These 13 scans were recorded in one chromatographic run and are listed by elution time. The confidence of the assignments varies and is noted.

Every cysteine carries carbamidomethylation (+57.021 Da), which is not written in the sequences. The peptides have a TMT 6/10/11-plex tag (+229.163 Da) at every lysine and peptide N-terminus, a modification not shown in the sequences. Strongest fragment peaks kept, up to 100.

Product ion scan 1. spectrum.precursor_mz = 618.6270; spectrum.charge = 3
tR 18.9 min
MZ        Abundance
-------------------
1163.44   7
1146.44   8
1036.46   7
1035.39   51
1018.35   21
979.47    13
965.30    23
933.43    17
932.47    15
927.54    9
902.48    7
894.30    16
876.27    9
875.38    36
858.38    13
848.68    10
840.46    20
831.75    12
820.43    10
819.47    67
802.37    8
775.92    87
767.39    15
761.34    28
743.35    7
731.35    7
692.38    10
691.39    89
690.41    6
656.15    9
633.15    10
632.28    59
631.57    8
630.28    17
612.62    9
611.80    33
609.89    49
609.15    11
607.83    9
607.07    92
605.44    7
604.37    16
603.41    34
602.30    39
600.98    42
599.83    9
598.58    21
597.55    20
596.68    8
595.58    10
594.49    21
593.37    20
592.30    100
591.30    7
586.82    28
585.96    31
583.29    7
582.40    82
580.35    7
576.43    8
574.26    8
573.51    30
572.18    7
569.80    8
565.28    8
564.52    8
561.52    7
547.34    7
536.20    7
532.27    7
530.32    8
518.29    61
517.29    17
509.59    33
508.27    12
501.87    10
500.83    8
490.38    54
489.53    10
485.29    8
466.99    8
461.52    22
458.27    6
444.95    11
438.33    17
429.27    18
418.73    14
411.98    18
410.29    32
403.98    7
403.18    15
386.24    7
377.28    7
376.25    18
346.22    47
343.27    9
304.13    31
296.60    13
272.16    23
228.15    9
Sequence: QAYVQCNEDNVER, probability 0.99
Modified residues: only the fixed ones
Precursor error: +0.8 ppm
Residues whose order the peaks leave open: Q1-A2
Peak assignments: 304.13 [y2] | 403.18 [y3] | 517.29 [y4] | 632.28 [y5] | 761.34 [y6] | 875.38 [y7] | 438.33 [y7^2+] | 1035.39 [y8] | 518.29 [y8^2+] | 1163.44 [y9] | 582.40 [y9^2+] | 429.27 [b2] | 592.30 [b3] | 691.39 [b4] | 819.47 [b5] | 979.47 [b6] | 490.38 [b6^2+] | 547.34 [b7^2+] | 611.80 [b8^2+] | 775.92 [b11^2+] | 840.46 [b12^2+] | 386.24 [y3-NH3] | 743.35 [y6-H2O] | 858.38 [y7-NH3] | 1018.35 [y8-NH3] | 1146.44 [y9-NH3] | 802.37 [b5-NH3] | 593.37 [b3 isotope] | 633.15 [y5 isotope] | 692.38 [b4 isotope] | 820.43 [b5 isotope] | 876.27 [y7 isotope] | 1036.46 [y8 isotope]

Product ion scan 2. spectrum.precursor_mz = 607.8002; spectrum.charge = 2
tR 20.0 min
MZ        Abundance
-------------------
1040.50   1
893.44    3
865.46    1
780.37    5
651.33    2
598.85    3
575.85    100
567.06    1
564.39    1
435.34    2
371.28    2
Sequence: EYEEIM[Oxidation]R, probability 0.90
Modified residues: oxidation on M6
Precursor error: +0.5 ppm
Residues whose order the peaks leave open: E1-E3
Peak assignments: 435.34 [y3] | 651.33 [b3] | 780.37 [b4] | 893.44 [b5] | 1040.50 [b6] | 598.85 [precursor-H2O^2+]

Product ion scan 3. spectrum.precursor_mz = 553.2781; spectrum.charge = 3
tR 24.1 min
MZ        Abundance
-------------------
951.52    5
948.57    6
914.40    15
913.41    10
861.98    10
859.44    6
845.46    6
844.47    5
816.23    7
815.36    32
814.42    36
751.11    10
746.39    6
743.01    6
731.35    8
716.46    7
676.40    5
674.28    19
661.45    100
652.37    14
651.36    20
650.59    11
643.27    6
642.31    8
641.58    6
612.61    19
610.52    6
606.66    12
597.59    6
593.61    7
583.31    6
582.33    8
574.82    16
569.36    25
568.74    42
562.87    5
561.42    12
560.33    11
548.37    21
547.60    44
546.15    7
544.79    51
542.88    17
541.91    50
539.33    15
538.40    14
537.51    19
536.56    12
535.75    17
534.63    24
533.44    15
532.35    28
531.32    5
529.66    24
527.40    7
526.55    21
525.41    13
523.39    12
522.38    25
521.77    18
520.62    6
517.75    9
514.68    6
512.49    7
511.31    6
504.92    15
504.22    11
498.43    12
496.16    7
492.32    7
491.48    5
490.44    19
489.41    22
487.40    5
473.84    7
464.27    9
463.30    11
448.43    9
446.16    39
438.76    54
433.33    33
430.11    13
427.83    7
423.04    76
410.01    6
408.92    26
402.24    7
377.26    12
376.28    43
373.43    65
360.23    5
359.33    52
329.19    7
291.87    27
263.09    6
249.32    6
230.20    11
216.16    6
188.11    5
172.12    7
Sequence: TGHGYVYEYPSR, probability 0.99
Modified residues: only the fixed ones
Precursor error: +1.5 ppm
Residues whose order the peaks leave open: T1-H3, P10-R12
Peak assignments: 359.33 [y3] | 522.38 [y4] | 651.36 [y5] | 814.42 [y6] | 913.41 [y7] | 525.41 [b3] | 582.33 [b4] | 291.87 [b4^2+] | 373.43 [b5^2+] | 844.47 [b6] | 423.04 [b6^2+] | 568.74 [b8^2+] | 650.59 [b9^2+] | 504.22 [b7^2+ or y4-H2O] | 547.60 [precursor-H2O^3+] | 523.39 [y4 isotope]

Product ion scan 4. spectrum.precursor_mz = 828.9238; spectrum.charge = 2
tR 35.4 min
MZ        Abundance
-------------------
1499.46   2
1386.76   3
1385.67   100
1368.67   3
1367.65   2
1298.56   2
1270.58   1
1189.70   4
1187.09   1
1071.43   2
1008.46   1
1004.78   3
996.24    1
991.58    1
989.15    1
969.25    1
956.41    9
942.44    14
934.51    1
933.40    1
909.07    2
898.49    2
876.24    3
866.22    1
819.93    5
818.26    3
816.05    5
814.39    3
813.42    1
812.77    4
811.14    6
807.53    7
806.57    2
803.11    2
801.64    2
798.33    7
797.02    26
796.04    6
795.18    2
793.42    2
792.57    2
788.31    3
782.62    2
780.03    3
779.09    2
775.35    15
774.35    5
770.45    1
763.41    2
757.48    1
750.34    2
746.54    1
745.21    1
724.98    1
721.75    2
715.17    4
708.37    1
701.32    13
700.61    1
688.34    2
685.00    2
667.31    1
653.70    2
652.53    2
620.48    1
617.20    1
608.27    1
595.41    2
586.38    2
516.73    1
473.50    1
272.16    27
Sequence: ENIDLQPGSSDPR, probability 0.99
Modified residues: only the fixed ones
Precursor error: +0.8 ppm
Residues whose order the peaks leave open: E1-I3, P7-D11, P12-R13
Peak assignments: 272.16 [y2] | 715.17 [y7] | 956.41 [y9] | 586.38 [b3] | 701.32 [b4] | 814.39 [b5] | 942.44 [b6] | 1385.67 [b11] | 1368.67 [b11-NH3] | 819.93 [precursor-H2O^2+] | 1386.76 [b11 isotope]

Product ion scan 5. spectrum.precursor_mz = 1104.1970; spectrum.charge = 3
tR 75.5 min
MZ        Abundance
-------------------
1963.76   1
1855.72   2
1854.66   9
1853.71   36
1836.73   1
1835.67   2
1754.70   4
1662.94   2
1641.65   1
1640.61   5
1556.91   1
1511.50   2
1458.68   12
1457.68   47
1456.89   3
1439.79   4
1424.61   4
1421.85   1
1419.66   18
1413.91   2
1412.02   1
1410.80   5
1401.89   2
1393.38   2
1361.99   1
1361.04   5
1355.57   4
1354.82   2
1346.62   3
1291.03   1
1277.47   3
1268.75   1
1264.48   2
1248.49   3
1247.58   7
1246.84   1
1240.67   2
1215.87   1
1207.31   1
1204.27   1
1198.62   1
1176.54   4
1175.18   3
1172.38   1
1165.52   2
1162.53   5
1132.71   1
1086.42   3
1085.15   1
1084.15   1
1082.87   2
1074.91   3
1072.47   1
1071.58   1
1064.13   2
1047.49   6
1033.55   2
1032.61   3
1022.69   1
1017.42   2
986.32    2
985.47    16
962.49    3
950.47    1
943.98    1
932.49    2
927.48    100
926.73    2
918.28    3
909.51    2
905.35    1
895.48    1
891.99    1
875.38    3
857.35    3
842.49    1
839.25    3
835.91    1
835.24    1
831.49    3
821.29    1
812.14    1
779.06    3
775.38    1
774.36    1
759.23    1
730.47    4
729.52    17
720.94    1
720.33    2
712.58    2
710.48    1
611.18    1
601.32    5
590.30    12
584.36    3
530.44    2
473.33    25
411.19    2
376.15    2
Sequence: TCVPSTSAEDM[Oxidation]SENVPIAEDTTEQPK, probability 0.99
Modified residues: oxidation on M11
Precursor error: +1.7 ppm
Residues whose order the peaks leave open: T1-V3, P4-T6, A8-E9, S12-E13, P16-I17, T22-E23, P25-K26
Peak assignments: 473.33 [y2] | 601.32 [y3] | 831.49 [y5] | 932.49 [y6] | 1047.49 [y7] | 1176.54 [y8] | 1247.58 [y9] | 1457.68 [y11] | 729.52 [y11^2+] | 779.06 [y12^2+] | 1017.42 [y16^2+] | 1074.91 [y17^2+] | 1175.18 [y19^2+] | 1361.04 [y23^2+] | 590.30 [b3] | 875.38 [b6] | 962.49 [b7] | 1162.53 [b9] | 1277.47 [b10] | 1424.61 [b11] | 1640.61 [b13] | 1754.70 [b14] | 1853.71 [b15] | 927.48 [b15^2+] | 1032.61 [b17^2+] | 1240.67 [b21^2+] | 1355.57 [b23^2+] | 1419.66 [b24^2+] | 584.36 [y3-NH3] | 1439.79 [y11-H2O] | 857.35 [b6-H2O] | 918.28 [b15-H2O^2+] | 1346.62 [b23-H2O^2+] | 1248.49 [y9 isotope] | 1458.68 [y11 isotope] | 1641.65 [b13 isotope] | 1854.66 [b15 isotope]

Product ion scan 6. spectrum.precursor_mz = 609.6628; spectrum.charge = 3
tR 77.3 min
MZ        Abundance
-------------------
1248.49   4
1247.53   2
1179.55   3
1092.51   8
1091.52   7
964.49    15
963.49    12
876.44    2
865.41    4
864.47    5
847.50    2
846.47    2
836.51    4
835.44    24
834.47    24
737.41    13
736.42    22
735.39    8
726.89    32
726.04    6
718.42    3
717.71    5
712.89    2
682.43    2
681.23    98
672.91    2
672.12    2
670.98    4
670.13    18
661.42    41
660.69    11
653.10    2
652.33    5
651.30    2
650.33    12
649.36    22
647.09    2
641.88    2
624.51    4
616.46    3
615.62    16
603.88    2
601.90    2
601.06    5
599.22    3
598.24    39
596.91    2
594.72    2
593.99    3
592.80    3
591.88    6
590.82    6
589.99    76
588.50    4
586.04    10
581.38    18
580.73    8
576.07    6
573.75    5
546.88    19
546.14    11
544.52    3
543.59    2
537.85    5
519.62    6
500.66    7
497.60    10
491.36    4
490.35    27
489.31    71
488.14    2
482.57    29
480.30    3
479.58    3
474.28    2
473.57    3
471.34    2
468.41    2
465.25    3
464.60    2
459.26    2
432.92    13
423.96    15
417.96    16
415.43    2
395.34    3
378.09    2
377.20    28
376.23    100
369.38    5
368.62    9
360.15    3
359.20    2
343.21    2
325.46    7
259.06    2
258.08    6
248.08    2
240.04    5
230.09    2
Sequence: IDYNVEQSCIK, probability 0.99
Modified residues: only the fixed ones
Precursor error: +0.9 ppm
Residues whose order the peaks leave open: D2-N4
Peak assignments: 376.23 [y1] | 489.31 [y2] | 649.36 [y3] | 736.42 [y4] | 864.47 [y5] | 432.92 [y5^2+] | 497.60 [y6^2+] | 1092.51 [y7] | 546.88 [y7^2+] | 343.21 [b1] | 735.39 [b4] | 834.47 [b5] | 417.96 [b5^2+] | 963.49 [b6] | 482.57 [b6^2+] | 1091.52 [b7] | 546.14 [b7^2+] | 589.99 [b8^2+] | 670.13 [b9^2+] | 359.20 [y1-NH3] | 423.96 [y5-H2O^2+] | 368.62 [y4^2+ or b4^2+] | 377.20 [y1 isotope] | 490.35 [y2 isotope] | 650.33 [y3 isotope] | 737.41 [y4 isotope]

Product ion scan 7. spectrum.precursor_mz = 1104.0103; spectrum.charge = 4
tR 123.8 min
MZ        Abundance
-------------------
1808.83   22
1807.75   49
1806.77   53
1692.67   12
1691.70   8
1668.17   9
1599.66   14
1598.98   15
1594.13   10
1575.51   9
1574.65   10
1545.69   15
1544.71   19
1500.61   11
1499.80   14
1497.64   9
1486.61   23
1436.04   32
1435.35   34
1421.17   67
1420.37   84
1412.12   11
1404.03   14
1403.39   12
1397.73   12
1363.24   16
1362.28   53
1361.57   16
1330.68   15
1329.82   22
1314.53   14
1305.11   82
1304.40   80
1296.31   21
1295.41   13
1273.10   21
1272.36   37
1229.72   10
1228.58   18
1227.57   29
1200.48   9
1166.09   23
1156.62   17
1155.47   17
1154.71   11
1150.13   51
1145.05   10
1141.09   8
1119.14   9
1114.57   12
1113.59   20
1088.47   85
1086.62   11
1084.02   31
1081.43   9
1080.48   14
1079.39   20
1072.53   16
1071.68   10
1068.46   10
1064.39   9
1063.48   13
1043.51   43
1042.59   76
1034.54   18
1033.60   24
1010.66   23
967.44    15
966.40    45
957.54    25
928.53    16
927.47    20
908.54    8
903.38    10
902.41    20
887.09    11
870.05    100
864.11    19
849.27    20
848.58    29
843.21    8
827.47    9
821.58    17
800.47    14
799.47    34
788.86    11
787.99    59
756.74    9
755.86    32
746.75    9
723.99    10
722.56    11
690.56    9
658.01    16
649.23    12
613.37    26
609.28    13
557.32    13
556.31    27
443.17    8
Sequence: NVLGWQDANSTEFDPTTSHPVVVDMPEHNPGQM[Oxidation]GGTM[Oxidation]R, probability 0.98
Modified residues: oxidation on M33 and oxidation on M37
Precursor error: +0.5 ppm
Residues whose order the peaks leave open: N1-V2, D7-A8, S10-T11, P15-T17, S18-D24, M25-E27, P30-R38
Peak assignments: 966.40 [y9] | 1080.48 [y10] | 609.28 [y11^2+] | 1574.65 [y14] | 787.99 [y14^2+] | 1154.71 [y21^2+] | 1304.40 [y24^2+] | 870.05 [y24^3+] | 1361.57 [y25^2+] | 1435.35 [y26^2+] | 1499.80 [y27^2+] | 443.17 [b2] | 556.31 [b3] | 613.37 [b4] | 799.47 [b5] | 927.47 [b6] | 1113.59 [b8] | 1227.57 [b9] | 1544.71 [b12] | 1806.77 [b14] | 1420.37 [b24^2+] | 1598.98 [b27^2+] | 1150.13 [b29^3+] | 1200.48 [y11-NH3] | 1397.73 [b11-H2O] | 1042.59 [y19^2+ or b7] | 557.32 [b3 isotope] | 800.47 [b5 isotope] | 928.53 [b6 isotope] | 967.44 [y9 isotope] | 1081.43 [y10 isotope] | 1114.57 [b8 isotope] | 1228.58 [b9 isotope] | 1545.69 [b12 isotope] | 1575.51 [y14 isotope]

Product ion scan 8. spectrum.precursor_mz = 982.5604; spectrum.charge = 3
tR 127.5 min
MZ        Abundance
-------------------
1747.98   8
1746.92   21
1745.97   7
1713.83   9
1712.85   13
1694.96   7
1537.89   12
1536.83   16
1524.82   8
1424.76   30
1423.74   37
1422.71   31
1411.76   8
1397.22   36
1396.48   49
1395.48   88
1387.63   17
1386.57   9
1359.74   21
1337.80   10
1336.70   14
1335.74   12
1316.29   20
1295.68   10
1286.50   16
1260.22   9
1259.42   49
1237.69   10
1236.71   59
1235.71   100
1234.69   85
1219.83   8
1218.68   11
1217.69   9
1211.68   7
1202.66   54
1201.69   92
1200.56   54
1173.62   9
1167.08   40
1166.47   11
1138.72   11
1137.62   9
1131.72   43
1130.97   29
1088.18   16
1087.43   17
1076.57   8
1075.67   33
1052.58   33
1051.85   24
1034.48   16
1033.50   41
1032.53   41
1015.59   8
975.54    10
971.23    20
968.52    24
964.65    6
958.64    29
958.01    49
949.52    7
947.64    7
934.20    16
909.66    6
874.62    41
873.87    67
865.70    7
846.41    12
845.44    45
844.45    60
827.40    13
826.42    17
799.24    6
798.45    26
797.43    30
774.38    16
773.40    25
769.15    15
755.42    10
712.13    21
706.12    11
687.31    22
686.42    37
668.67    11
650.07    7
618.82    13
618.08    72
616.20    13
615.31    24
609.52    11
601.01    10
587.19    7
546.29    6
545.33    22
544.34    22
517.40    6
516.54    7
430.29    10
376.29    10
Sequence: SLNAASAMGPAPLISTPPSRPPQVK, probability 0.99
Modified residues: only the fixed ones
Precursor error: +0.7 ppm
Residues whose order the peaks leave open: S1-L2, P10-A11, P12-L13, P18-R20, P21-V24
Peak assignments: 376.29 [y1] | 797.43 [y5] | 1137.62 [y8] | 1234.69 [y9] | 618.08 [y9^2+] | 1335.74 [y10] | 668.67 [y10^2+] | 1422.71 [y11] | 712.13 [y11^2+] | 1745.97 [y14] | 873.87 [y14^2+] | 958.01 [y16^2+] | 1051.85 [y18^2+] | 1087.43 [y19^2+] | 1130.97 [y20^2+] | 1166.47 [y21^2+] | 1201.69 [y22^2+] | 430.29 [b2] | 544.34 [b3] | 615.31 [b4] | 686.42 [b5] | 773.40 [b6] | 844.45 [b7] | 975.54 [b8] | 1032.53 [b9] | 1200.56 [b11] | 706.12 [b13^2+] | 1217.69 [y9-NH3] | 755.42 [b6-H2O] | 826.42 [b7-H2O] | 1015.59 [b9-NH3] | 1694.96 [b16-NH3] | 774.38 [b6 isotope]

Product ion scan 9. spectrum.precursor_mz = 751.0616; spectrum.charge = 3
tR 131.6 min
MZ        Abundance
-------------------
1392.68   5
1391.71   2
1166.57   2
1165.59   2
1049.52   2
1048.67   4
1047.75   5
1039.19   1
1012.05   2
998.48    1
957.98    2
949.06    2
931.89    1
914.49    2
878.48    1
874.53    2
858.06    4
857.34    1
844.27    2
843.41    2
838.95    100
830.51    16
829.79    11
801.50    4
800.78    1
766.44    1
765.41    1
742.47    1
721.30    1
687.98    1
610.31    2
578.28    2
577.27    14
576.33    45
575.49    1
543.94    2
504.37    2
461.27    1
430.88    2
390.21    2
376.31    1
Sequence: CADQRPESSLLNLISYR, probability 0.99
Modified residues: only the fixed ones
Precursor error: +0.0 ppm
Residues whose order the peaks leave open: C1-D3, Q4-R5, P6-R17
Peak assignments: 1391.71 [y12] | 838.95 [y14^2+] | 576.33 [b3] | 829.79 [y14-H2O^2+ or y14-NH3^2+] | 577.27 [b3 isotope]

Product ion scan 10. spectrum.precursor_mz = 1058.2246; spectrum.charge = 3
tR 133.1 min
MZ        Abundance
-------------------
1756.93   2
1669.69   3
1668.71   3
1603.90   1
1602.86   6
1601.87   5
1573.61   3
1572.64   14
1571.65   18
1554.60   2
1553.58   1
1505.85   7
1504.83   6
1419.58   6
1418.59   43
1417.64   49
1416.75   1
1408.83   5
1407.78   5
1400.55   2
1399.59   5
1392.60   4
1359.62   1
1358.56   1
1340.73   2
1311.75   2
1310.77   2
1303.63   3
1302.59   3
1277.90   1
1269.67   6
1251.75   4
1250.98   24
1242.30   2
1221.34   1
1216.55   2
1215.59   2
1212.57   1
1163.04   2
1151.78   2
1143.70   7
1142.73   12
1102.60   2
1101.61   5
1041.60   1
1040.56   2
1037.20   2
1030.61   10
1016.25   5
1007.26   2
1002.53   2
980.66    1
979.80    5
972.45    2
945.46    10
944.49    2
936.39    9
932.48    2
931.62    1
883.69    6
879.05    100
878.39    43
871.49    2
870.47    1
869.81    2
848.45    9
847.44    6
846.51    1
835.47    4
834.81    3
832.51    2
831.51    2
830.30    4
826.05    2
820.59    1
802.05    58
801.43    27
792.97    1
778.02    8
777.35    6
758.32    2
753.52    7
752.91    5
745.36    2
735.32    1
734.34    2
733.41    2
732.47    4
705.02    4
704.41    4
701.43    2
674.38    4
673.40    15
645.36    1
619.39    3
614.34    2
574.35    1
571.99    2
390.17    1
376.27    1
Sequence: CPSVPTTENSDPGPPPPAPTLVINEK, probability 0.99
Modified residues: only the fixed ones
Precursor error: -0.2 ppm
Residues whose order the peaks leave open: C1-V4, P5-E8, P17-A18, P19-V22, N24-K26
Peak assignments: 619.39 [y3] | 732.47 [y4] | 1142.73 [y8] | 1310.77 [y10] | 1407.78 [y11] | 704.41 [y11^2+] | 1504.83 [y12] | 752.91 [y12^2+] | 1601.87 [y13] | 801.43 [y13^2+] | 830.30 [y14^2+] | 878.39 [y15^2+] | 936.39 [y16^2+] | 979.80 [y17^2+] | 1250.98 [y22^2+] | 673.40 [b4] | 1101.61 [b8] | 1215.59 [b9] | 1302.59 [b10] | 1417.64 [b11] | 1571.65 [b13] | 1668.71 [b14] | 834.81 [b14^2+] | 883.69 [b15^2+] | 1016.25 [b18^2+] | 777.35 [b13-H2O^2+] | 674.38 [b4 isotope] | 733.41 [y4 isotope] | 1102.60 [b8 isotope] | 1143.70 [y8 isotope] | 1216.55 [b9 isotope] | 1303.63 [b10 isotope] | 1311.75 [y10 isotope] | 1408.83 [y11 isotope] | 1418.59 [b11 isotope] | 1572.64 [b13 isotope] | 1602.86 [y13 isotope] | 1669.69 [b14 isotope]

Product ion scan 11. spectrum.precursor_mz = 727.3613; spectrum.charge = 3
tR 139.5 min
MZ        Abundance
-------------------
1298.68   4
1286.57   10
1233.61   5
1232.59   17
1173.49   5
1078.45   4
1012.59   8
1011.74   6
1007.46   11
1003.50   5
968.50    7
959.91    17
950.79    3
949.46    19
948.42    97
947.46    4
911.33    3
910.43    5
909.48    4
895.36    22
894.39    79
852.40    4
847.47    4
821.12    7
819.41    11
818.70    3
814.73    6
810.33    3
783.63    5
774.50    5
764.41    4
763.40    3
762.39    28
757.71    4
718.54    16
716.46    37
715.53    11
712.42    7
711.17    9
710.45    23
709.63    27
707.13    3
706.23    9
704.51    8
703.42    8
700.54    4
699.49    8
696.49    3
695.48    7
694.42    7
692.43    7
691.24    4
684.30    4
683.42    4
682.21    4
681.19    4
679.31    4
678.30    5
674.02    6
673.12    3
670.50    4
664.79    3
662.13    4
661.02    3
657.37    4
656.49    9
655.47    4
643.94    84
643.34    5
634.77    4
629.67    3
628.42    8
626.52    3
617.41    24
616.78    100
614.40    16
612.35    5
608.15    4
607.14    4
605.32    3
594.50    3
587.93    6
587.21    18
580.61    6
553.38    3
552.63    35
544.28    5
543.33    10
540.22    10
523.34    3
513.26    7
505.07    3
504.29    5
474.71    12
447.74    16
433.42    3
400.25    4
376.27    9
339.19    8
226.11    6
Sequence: STSEGAWPQLPSGLSM[Oxidation]MR, probability 0.55 or STSEGAWPQLPSGLSMM[Oxidation]R, probability 0.45
The doubt is over which residue is modified.
Peak assignments for the leading candidate: 540.22 [y4] | 894.39 [y8] | 447.74 [y8^2+] | 1007.46 [y9] | 504.29 [y9^2+] | 1232.59 [y11] | 616.78 [y11^2+] | 709.63 [y12^2+] | 691.24 [b5] | 762.39 [b6] | 948.42 [b7] | 474.71 [b7^2+] | 1173.49 [b9] | 587.21 [b9^2+] | 1286.57 [b10] | 643.94 [b10^2+] | 764.41 [b13^2+] | 1003.50 [b17^2+] | 400.25 [b2-H2O] | 763.40 [b6 isotope] | 895.36 [y8 isotope] | 949.46 [b7 isotope] | 1233.61 [y11 isotope]

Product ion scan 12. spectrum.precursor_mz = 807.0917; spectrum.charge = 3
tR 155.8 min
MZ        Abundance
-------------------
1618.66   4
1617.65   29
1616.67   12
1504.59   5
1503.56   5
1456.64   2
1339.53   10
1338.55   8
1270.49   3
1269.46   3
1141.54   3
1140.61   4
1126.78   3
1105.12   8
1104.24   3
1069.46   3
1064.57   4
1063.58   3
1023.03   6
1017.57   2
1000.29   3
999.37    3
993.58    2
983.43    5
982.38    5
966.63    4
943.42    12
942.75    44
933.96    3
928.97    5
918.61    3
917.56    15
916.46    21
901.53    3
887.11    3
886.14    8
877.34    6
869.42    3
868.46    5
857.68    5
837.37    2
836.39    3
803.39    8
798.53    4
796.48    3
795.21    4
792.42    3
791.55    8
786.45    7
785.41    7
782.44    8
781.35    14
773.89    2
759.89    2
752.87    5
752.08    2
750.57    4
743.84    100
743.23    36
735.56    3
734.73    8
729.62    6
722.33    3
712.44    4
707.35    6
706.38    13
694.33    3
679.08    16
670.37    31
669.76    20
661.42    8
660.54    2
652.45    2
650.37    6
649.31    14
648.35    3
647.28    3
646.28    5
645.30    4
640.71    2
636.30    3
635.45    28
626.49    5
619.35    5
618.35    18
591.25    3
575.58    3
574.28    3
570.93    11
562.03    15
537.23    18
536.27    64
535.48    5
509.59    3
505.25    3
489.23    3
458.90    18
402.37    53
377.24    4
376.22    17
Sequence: SSTIYSNSAESFLPGICK, probability 0.99
Modified residues: only the fixed ones
Precursor error: +1.1 ppm
Residues whose order the peaks leave open: S1-T3
Peak assignments: 376.22 [y1] | 536.27 [y2] | 649.31 [y3] | 706.38 [y4] | 803.39 [y5] | 402.37 [y5^2+] | 916.46 [y6] | 458.90 [y6^2+] | 1063.58 [y7] | 901.53 [y14^2+] | 505.25 [b3] | 618.35 [b4] | 781.35 [b5] | 868.46 [b6] | 982.38 [b7] | 1069.46 [b8] | 1140.61 [b9] | 570.93 [b9^2+] | 1269.46 [b10] | 635.45 [b10^2+] | 679.08 [b11^2+] | 1503.56 [b12] | 1616.67 [b13] | 886.14 [b15^2+] | 942.75 [b16^2+] | 785.41 [y5-H2O] | 1338.55 [b11-H2O] | 1339.53 [b11-NH3] | 669.76 [b11-H2O^2+] | 743.84 [b12-H2O^2+] | 377.24 [y1 isotope] | 537.23 [y2 isotope] | 619.35 [b4 isotope] | 650.37 [y3 isotope] | 707.35 [y4 isotope] | 782.44 [b5 isotope] | 869.42 [b6 isotope] | 917.56 [y6 isotope] | 1141.54 [b9 isotope] | 1504.59 [b12 isotope]

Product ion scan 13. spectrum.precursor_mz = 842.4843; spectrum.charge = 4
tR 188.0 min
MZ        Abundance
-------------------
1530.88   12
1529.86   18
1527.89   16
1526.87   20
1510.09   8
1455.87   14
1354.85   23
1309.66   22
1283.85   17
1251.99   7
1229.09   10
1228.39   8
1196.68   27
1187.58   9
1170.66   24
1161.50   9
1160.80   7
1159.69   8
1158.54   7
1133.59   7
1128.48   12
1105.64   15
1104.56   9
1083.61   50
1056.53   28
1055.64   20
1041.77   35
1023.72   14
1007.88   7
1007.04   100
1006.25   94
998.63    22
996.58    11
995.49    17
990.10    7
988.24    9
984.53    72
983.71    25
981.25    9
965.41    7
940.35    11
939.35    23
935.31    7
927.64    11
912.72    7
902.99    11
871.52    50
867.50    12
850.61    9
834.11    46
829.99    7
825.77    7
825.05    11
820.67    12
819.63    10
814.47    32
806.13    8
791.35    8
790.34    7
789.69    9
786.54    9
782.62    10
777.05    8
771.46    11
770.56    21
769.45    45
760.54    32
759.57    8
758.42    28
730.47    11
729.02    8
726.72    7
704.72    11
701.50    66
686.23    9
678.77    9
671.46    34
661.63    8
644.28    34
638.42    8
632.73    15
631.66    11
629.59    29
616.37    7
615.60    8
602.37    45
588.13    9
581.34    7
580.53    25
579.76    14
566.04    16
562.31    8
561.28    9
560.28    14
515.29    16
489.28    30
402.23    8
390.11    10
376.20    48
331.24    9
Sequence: LLSLLPEYVVPYTIHLLAHDPDYVK, probability 0.99
Modified residues: only the fixed ones
Precursor error: +1.1 ppm
Residues whose order the peaks leave open: L1-L5, P6-E7, P11-T13, I14-H15, L16-A18, H19-V24
Peak assignments: 376.20 [y1] | 825.77 [y12^2+] | 1006.25 [y15^2+] | 671.46 [y15^3+] | 1055.64 [y16^2+] | 769.45 [b5] | 995.49 [b7] | 1158.54 [b8] | 984.53 [b15^2+] | 1133.59 [b18^2+] | 515.29 [a3] | 850.61 [y5 or b13-H2O^2+] | 770.56 [b5 isotope] | 996.58 [b7 isotope]

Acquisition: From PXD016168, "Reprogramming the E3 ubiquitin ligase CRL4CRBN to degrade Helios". This sample is of Homo sapiens origin. The sample: run type: fraction series; strain: Jurkat; material: cells; health: T-cell acute lymphoblastic leukemia cell line; time: 4 hours; tmt channels: vehicle (DMSO) x3, ALV1 1 µM, ALV2 1 µM; fraction: 4. Digestion of the proteins employed trypsin. Spectra from Orbitrap Fusion Lumos, fragmentation method CID. The fragment scans are low resolution (about ±0.5 m/z).